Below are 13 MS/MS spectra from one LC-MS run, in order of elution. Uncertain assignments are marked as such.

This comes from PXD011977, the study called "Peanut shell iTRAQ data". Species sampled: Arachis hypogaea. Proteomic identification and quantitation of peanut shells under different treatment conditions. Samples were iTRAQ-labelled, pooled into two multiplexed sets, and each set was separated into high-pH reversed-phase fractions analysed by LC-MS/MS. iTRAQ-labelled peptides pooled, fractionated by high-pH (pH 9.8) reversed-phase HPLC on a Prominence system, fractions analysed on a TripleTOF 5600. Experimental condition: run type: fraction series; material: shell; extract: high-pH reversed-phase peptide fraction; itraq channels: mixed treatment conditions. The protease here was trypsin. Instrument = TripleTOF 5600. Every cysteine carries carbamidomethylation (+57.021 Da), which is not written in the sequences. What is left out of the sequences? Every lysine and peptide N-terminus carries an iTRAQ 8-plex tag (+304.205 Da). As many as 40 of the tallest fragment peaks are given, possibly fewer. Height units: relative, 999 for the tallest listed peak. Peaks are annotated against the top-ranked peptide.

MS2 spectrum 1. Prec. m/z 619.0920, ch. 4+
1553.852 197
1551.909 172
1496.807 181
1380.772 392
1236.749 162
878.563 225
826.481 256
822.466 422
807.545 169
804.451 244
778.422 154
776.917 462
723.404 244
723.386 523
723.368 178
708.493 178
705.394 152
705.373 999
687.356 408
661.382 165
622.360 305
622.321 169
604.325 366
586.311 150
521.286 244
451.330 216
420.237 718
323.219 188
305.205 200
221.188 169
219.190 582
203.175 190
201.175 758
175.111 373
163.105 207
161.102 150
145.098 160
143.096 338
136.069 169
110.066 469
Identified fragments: 807.545: y4+, 878.563: y5+ +A, 1380.772: y10+, 776.917: y12++ +GD, 420.237: b1+ +D, 521.286: b2+ +T, 723.386: b4+ +TT, 822.466: b5+ +V, 604.325: b3-H2O+, 705.373: b4-H2O+, 804.451: b5-H2O+
Top hit: DTTTVVGDGSTQEAVTKR (90%)
Monoisotopic mass: 2472.3281 Da | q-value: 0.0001

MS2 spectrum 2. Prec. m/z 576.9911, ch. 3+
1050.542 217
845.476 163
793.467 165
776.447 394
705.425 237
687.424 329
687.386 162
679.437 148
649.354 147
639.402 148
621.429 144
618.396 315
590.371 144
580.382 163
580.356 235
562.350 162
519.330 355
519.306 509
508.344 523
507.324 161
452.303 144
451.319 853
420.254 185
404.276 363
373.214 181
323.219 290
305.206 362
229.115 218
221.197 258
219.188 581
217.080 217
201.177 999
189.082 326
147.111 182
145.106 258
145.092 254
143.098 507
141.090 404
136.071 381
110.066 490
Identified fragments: 451.319: y1+ +K, 580.356: y2+ +E, 679.437: y3+ +V, 793.467: y4+ +N, 404.276: b1+ +V, 519.306: b2+ +D, 776.447: b5+ +VSA, 562.350: y2-H2O+, 687.386: b4-H2O+, 590.371: a3+
Top hit: VDVSACNVEK (99%)
Monoisotopic mass: 1727.9337 Da | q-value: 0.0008

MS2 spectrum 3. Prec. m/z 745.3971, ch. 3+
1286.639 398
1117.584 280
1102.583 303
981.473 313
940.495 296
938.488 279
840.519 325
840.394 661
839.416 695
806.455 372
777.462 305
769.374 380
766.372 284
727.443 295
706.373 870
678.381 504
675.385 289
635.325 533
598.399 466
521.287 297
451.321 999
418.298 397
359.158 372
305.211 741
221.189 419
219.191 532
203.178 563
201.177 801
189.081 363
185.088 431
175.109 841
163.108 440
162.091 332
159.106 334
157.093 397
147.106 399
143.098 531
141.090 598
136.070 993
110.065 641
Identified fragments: 451.321: y1+ +K, 598.399: y2+ +F, 727.443: y3+ +E, 840.519: y4+ +L, 521.287: b2+ +SE, 635.325: b3+ +N, 706.373: b4+ +A, 678.381: a4+, 1117.584: prec++
Top hit: SENAVQANM[+15.9949]ELEFK (90%)
Monoisotopic mass: 2233.1510 Da | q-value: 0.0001

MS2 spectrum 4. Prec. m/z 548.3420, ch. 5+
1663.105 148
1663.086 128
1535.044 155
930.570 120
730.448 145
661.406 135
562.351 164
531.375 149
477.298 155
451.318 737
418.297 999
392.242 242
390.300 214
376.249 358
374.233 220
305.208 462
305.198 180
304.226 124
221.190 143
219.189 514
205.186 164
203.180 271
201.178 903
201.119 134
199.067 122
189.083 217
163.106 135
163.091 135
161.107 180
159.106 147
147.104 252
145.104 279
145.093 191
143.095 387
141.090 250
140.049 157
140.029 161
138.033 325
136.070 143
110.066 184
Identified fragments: 451.318: y1+ +K, 1663.086: y9+, 418.297: b1+ +I, 531.375: b2+ +I, 390.300: a1+
Top hit: IINSDEVQSVVRPIKK (90%)
Monoisotopic mass: 2736.6630 Da | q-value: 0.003

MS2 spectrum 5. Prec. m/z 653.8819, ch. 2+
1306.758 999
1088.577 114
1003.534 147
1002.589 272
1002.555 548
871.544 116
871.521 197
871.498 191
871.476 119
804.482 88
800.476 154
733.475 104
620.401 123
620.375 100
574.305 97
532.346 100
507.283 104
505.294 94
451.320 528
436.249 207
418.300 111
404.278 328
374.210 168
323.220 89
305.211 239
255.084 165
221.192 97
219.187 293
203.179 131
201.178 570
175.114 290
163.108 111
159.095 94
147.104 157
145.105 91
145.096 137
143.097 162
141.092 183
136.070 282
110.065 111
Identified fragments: 374.210: y3+ +AQR, 574.305: y5+ +AE, 800.476: y7+ +LL, 871.498: y8+ +A, 436.249: b1+ +M, 507.283: b2+ +A, 620.375: b3+ +L, 804.482: b5+ +LA, 305.211: tag ion
Top hit: MALLAEAQR (90%)
Monoisotopic mass: 1305.7382 Da | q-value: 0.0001

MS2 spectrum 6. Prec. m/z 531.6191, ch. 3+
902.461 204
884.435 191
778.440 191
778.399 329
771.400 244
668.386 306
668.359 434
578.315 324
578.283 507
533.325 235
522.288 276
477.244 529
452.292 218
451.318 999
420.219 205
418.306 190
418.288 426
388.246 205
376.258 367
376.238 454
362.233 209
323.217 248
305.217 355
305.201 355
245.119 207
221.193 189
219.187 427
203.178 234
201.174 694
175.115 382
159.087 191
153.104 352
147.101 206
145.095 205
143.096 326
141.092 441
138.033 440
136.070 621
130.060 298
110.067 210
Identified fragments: 420.219: y4+, 477.244: y5+ +G, 578.283: y6+ +T, 778.399: y8+ +SL, 668.359: b3+ +TFD, 902.461: b5+ +FS, 884.435: b5-H2O+
Top hit: TFDFSLTGASSR (99%)
Monoisotopic mass: 1591.8149 Da | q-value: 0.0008

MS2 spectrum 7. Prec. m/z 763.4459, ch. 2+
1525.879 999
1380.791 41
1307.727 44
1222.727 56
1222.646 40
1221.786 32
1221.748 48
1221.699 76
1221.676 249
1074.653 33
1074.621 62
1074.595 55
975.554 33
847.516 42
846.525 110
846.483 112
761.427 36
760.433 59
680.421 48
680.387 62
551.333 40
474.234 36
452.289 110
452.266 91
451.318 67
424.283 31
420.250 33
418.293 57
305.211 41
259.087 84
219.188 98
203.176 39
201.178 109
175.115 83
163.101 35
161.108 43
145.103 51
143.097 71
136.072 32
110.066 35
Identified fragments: 846.483: y7+, 1074.595: y9+ +VE, 452.289: b1+ +F, 680.387: b3+ +VE, 424.283: a1+, 305.211: tag ion
Top hit: FVEPVYNVVR (60%)

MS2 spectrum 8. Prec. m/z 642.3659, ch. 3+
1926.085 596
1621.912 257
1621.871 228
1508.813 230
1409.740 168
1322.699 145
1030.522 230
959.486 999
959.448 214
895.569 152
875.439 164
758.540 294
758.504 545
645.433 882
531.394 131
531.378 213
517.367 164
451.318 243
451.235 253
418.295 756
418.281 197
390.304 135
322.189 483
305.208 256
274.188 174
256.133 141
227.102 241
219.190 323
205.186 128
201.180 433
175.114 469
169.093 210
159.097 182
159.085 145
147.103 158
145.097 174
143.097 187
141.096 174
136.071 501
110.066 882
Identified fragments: 274.188: y2+ +VR, 959.448: y8+, 418.295: b1+ +I, 531.378: b2+ +L, 645.433: b3+ +N, 758.504: b4+ +L, 895.569: b5+ +H, 390.304: a1+
Top hit: ILNLHAPEWSGEVR (99%)
Monoisotopic mass: 1924.0473 Da | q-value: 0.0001

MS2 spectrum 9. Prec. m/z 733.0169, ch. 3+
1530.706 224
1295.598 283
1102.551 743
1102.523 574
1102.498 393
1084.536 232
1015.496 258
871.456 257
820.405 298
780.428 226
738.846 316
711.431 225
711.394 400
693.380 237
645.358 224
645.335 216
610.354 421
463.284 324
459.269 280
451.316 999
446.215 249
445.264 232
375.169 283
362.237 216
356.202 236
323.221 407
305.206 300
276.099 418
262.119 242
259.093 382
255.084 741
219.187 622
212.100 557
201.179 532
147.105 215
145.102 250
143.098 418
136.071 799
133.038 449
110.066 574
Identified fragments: 276.099: y2+ +CP, 362.237: b1+ +G, 463.284: b2+ +T, 610.354: b3+ +F, 711.394: b4+ +T, 1015.496: b7+ +CSG, 1102.523: b8+ +S, 1295.598: b10-H2O+, 1530.706: b12-NH3+, 375.169: int. PNY
Top hit: GTFTCSGSPNYAINFCP (90%)
Monoisotopic mass: 2195.9923 Da | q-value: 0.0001

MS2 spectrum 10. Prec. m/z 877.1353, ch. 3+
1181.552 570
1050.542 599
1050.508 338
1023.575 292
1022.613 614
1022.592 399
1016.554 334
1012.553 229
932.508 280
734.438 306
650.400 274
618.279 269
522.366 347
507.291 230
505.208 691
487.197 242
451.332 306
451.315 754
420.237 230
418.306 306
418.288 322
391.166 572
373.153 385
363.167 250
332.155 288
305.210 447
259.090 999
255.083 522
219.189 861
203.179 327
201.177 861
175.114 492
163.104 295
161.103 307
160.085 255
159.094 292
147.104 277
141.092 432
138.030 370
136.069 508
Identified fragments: 451.315: y1+ +K, 418.288: b1+ +I, 1050.508: b7+, 1181.552: b8+ +M, 305.210: tag ion
Top hit: IASDDDEMVQISGDLDVAK (60%)

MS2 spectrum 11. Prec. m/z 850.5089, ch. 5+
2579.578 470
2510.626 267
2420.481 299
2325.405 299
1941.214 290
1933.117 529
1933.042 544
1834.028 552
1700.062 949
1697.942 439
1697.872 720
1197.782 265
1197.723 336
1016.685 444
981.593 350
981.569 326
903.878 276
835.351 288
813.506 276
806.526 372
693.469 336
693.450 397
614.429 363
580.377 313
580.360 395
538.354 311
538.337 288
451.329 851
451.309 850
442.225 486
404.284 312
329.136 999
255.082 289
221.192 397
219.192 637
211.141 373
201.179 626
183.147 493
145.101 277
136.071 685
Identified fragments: 451.329: y1+ +K, 580.360: y2+ +E, 693.450: y3+ +L, 806.526: y4+ +L, 1016.685: y6+ +PI, 1941.214: b9+, 2325.405: b13+, 813.506: b14+++ +L, 903.878: b17+++ +AAE, 451.309: y5-H2O++, 2420.481: b14-H2O+
Top hit: KIPFLGDKEPISSLAAEYESGSPILLEK (90%)
Monoisotopic mass: 4247.4380 Da | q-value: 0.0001

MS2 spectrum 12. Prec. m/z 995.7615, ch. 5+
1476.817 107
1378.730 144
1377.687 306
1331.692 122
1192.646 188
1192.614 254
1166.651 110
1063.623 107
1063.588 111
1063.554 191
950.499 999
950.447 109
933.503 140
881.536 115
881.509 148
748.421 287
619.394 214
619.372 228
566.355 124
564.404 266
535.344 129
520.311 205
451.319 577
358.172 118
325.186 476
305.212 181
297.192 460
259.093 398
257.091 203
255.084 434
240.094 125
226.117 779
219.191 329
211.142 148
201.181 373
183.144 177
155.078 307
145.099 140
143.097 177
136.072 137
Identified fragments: 451.319: y1+ +K, 564.404: y2+ +I, 881.509: y5+ +DAM, 520.311: b2+ +SQ, 619.372: b3+ +V, 748.421: b4+ +E, 1063.554: b7+ +SDL, 1192.614: b8+ +E, 1377.687: b10+ +QG, 226.117: int. PGA, 325.186: int. VPGA, 305.212: tag ion
Top hit: SQVESDLEQGVPGAVPIPSDDAGKEEVIAALVANVDAMIK (60%)

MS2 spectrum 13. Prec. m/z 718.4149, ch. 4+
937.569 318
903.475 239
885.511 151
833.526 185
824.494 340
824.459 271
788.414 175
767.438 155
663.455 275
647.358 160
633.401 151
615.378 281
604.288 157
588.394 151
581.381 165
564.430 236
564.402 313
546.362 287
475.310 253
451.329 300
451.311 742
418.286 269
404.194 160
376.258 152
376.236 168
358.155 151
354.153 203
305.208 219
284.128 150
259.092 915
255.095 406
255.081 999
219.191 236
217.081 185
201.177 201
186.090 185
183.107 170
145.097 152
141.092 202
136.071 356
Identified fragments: 451.311: y1+ +K, 564.402: y2+ +I, 767.438: b3+ +LYW, 824.459: b4+ +G
Top hit: LYWGIAADGSVVISDDLQVIK (60%)